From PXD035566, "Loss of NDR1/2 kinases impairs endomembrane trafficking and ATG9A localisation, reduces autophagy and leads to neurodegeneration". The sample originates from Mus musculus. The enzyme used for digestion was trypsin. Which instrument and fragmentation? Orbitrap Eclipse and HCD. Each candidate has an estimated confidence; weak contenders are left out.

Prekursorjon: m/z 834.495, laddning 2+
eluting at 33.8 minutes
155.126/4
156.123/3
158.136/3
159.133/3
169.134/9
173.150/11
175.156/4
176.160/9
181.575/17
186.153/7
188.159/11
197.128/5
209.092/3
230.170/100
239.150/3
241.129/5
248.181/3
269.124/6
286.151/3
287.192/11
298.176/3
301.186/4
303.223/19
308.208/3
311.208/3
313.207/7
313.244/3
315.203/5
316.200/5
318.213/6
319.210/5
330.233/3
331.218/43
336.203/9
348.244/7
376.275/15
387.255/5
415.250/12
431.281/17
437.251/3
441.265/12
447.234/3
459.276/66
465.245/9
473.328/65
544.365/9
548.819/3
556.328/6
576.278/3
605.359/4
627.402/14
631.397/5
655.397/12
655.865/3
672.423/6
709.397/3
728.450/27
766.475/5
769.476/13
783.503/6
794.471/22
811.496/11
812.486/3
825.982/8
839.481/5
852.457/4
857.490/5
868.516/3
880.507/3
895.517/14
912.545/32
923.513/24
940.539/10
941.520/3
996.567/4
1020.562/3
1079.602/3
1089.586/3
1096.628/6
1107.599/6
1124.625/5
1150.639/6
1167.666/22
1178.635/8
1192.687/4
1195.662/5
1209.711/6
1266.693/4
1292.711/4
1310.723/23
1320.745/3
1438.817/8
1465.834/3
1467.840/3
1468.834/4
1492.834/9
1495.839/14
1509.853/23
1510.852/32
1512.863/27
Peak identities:
376.275  y1 +K[TMT6plex]
473.328  y2 +P
544.365  y3 +A
631.397  y4 +S
728.450  y5 +P
857.490  y6 +E
1209.711  y9 +PVR
605.359  y9^2
331.218  b1 +[TMT6plex]-T
459.276  b2 +Q
556.328  b3 +P
655.397  b4 +V
811.496  b5 +R
940.539  b6 +E
1124.625  b8 +PS
1195.662  b9 +A
1292.711  b10 +P
839.481  y6-18
996.567  y7-17
1192.687  y9-17
1320.745  y10-17
441.265  b2-18
794.471  b5-17
923.513  b6-17
1020.562  b7-17
1107.599  b8-17
1178.635  b9-17
303.223  a1
431.281  a2
627.402  a4
783.503  a5
912.545  a6
1096.628  a8
1167.666  a9
825.982  prec-17^2
169.134  int PV-28
197.128  int PV
286.151  int RE
230.170  cleaved tag
Sequences that fit:
1. [TMT6plex]-TQPVREPSAPK[TMT6plex]	near certain, 99%
Modified residues: a TMT 6/10/11-plex tag on the N-terminus and a TMT 6/10/11-plex tag on K11
Molecular formula: C68[13C]8H128N18[15N]2O21
Theoretical neutral mass: 1666.9772 Da
Matched intensity: 60%
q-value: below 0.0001
Taxon: Mus musculus
Neutral mass: 1666.975 Da